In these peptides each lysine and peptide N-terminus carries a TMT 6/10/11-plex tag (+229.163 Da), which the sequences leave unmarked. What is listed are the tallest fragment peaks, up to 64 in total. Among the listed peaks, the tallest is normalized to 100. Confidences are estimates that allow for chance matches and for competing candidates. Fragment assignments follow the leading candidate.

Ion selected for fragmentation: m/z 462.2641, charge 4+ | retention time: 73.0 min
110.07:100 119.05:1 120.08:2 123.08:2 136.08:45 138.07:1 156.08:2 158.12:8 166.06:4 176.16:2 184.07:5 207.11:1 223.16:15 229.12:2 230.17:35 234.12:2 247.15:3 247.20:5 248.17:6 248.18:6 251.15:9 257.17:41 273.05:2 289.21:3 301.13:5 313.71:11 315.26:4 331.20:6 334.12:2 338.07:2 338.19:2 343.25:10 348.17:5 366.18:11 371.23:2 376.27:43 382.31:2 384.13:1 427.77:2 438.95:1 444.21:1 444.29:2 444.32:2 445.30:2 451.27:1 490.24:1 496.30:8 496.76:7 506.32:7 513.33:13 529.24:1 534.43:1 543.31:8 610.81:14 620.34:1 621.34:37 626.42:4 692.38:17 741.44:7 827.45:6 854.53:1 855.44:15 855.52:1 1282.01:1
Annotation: 376.27: y1, 513.33: y2, 257.17: y2²⁺, 626.42: y3, 313.71: y3²⁺, 741.44: y4, 371.23: y4²⁺, 854.53: y5, 427.77: y5²⁺, 496.30: y6²⁺, 331.20: y6³⁺, 343.25: b1, 506.32: b2, 621.34: b3, 692.38: b4, 855.44: b5, 496.76: b6²⁺, 610.81: b8²⁺, 315.26: a1, 827.45: a5, 223.16: HI-CO internal, 229.12: ID internal, 251.15: HI internal, 301.13: YH internal, 366.18: HID internal, 529.24: YHID internal, 110.07: imm H, 136.08: imm Y, 230.17: intact tag
Leading candidate: IYDAYHIDIHK, near certain, 99%
Modifications: only the fixed ones | Formula: C81[13C]8H134N18[15N]2O22 | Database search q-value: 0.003 | Protein match: AAA family ATPase, putative (PF3D7_1412700, Q8ILW7) | Residues: 449-459 | Species: Plasmodium falciparum | Neutral mass: 1845.027 Da | Specificity: one end was not made by the enzyme | Residues the ladder does not order: none

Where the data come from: Taxonomy: Plasmodium falciparum. Conditions of this sample: material: schizont-infected erythrocytes; genotype: PfAIP-2xFKBP-GFP with mCherry-FRB-BirA* ligase; extract: streptavidin enrichment of biotinylated proteins; method: TMT labelling, nanoLC-MS/MS Q Exactive Plus, positive DDA; mixed samples: rapalog-treated and untreated. The proteins were cleaved with trypsin.